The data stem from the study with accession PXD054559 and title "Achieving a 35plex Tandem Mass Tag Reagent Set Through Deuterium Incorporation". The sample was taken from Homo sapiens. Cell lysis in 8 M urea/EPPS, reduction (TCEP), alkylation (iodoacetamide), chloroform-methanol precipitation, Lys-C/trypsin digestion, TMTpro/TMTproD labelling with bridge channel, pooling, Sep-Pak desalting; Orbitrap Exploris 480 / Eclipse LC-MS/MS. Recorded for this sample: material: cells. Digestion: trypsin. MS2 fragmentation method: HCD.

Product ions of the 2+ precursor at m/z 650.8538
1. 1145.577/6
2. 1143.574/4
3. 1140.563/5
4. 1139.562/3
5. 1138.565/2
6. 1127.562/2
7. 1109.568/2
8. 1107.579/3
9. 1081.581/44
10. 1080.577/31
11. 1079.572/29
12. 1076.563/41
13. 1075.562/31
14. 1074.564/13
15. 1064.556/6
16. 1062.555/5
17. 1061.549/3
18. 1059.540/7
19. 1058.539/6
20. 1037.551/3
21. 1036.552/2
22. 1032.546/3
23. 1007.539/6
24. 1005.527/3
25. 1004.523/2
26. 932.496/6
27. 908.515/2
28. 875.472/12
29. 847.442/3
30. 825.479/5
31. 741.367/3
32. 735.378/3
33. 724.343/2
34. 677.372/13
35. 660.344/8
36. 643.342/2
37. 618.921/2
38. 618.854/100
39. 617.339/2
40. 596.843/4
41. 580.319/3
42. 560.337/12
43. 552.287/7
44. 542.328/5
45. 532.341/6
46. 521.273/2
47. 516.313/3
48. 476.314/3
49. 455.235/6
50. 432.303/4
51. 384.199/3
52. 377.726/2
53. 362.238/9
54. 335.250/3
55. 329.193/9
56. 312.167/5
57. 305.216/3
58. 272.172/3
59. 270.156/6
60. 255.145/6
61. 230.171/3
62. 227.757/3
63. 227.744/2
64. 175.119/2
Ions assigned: 175.12 [y1+], 255.15 [y2-NH3+], 272.17 [y2+], 305.22 [tag ion], 312.17 [y3-NH3+], 329.19 [y3+], 362.24 [b1+], 532.34 [a3+], 542.33 [b3-H2O+], 560.34 [b3+], 580.32 [y6-CH4SO+], 618.85 [prec-CH4SO++], 677.37 [y7-CH4SO+], 724.34 [y7-NH3+], 741.37 [y7+], 825.48 [b6+], 875.47 [y9-CH4SO+], 908.52 [b7-CH4SO+]
Sequence: (tmtpro)-GPTPPAM(ox)GPR
Confidence: 0.90
Elemental formula: C50[13C]7H94N14[15N]2O16S | Mass error: +0.0 ppm | Share of listed intensity explained: 37% | Cleavages seen: 6 of 9 | Species: Homo sapiens | Observed mass: 1299.693 Da | Order not fixed by the main ion series: P2-T3, P4-A6